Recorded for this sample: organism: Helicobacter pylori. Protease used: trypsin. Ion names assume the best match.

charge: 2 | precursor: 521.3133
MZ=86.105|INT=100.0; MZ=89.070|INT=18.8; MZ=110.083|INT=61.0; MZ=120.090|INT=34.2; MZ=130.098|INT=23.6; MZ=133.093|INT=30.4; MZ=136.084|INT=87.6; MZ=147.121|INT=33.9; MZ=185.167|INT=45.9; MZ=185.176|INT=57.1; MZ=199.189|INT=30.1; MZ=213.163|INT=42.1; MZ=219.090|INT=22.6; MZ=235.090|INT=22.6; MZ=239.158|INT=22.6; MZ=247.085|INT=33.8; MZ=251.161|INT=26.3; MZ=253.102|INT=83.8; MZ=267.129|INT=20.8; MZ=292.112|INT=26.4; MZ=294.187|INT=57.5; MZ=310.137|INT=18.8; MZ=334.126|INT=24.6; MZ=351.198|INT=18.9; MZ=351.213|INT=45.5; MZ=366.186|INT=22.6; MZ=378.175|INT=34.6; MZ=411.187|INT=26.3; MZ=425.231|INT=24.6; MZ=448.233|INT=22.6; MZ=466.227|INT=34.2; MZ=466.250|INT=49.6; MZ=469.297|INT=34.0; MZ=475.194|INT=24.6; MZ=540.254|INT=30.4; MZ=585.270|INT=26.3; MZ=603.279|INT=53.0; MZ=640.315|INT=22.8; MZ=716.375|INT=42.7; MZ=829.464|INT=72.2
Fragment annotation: 294.187 = y2, 351.198 = y3, 466.227 = y4, 603.279 = y5, 716.375 = y6, 829.464 = y7, 213.163 = b2, 185.167 = a2
Leading candidate: VIIIHN(deam)GFK (80%)
Measured neutral mass: 1040.612 Da